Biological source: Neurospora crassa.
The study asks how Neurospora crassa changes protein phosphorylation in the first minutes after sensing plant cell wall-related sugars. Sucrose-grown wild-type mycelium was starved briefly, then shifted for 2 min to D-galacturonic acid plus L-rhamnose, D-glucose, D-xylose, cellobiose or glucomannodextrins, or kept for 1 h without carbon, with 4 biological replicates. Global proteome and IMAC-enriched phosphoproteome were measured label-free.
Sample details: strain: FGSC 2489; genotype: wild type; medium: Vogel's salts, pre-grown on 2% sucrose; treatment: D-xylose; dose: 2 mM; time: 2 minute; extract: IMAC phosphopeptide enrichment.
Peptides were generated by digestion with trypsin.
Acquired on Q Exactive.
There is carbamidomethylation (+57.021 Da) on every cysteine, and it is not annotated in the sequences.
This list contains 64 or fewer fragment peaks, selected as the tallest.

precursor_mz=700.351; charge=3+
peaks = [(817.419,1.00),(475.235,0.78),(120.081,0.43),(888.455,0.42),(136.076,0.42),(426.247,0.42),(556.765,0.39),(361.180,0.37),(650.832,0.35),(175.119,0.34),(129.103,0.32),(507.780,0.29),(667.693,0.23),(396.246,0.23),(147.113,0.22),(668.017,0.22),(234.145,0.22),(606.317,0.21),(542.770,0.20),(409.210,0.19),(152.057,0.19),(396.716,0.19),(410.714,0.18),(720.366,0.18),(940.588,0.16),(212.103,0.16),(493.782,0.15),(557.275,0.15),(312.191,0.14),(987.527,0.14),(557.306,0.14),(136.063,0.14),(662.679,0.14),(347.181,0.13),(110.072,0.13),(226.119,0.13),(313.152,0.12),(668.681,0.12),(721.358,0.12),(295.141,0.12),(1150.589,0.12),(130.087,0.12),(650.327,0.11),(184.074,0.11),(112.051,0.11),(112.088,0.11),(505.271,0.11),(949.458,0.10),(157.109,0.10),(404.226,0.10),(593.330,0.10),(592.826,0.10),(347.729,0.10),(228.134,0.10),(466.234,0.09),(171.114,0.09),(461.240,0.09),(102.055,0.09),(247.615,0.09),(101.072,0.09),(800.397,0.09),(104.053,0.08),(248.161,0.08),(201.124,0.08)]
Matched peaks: 175.12 -> y1, 404.23 -> y3, 505.27 -> y4, 606.32 -> y5, 720.37 -> y6, 817.42 -> y7, 409.21 -> y7(2+), 888.46 -> y8, 987.53 -> y9, 1150.59 -> y10, 157.11 -> b2(2+), 247.62 -> b3(2+), 721.36 -> b5, 361.18 -> b5(2+), 410.71 -> b6(2+), 949.46 -> b7, 475.24 -> b7(2+), 556.77 -> b8(2+), 800.40 -> y7-NH3, 396.25 -> b3-H3PO4, 248.16 -> b4-H3PO4(2+), 312.19 -> b5-H3PO4(2+), 426.25 -> b7-H3PO4(2+), 507.78 -> b8-H3PO4(2+), 557.31 -> b9-H3PO4(2+), 592.83 -> b10-H3PO4(2+), 466.23 -> a3, 667.69 -> prec-H3PO4(3+), 171.11 -> VA internal, 212.10 -> PN internal, 228.13 -> VQ internal, 295.14 -> PNT-H2O internal, 313.15 -> PNT internal, 101.07 -> imm Q, 102.06 -> imm E, 112.09 -> imm R-NH3, 136.08 -> imm Y, 593.33 -> b10-H3PO4(2+) isotope
Proposed peptides: {"RRT[+79.9663]VQVEYVAPNTTTQR": 0.99}
Molecular formula: C85H144N29O31P
Intensity explained: 65%
Backbone bonds with an ion: 13 of 16
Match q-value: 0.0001
Source protein: non-specific serine/threonine protein kinase (stk-16, V5IQZ8)
Protein positions: 683-699
Taxon: Neurospora crassa
Order taken from the database: V4-Q5, T15-Q16